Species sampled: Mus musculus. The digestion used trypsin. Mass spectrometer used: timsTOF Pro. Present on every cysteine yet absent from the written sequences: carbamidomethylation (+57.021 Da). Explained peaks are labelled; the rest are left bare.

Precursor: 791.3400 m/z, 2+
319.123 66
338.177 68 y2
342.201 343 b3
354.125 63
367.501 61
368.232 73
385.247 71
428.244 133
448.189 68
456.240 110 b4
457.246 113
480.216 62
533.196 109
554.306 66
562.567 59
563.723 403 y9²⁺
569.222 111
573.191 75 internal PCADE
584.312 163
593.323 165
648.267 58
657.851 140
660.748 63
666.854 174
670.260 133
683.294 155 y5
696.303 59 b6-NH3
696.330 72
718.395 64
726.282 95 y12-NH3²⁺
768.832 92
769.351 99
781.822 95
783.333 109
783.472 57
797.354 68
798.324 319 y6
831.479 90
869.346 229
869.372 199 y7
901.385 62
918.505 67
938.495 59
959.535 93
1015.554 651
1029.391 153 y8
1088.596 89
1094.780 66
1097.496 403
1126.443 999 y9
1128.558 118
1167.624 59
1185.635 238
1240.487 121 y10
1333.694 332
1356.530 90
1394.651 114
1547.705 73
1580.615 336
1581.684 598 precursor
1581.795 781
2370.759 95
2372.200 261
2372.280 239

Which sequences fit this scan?
LLDNPCADETDYR (prob. 99%)

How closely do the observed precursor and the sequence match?
The calculated m/z is 791.3461, so the error is -7.7 ppm.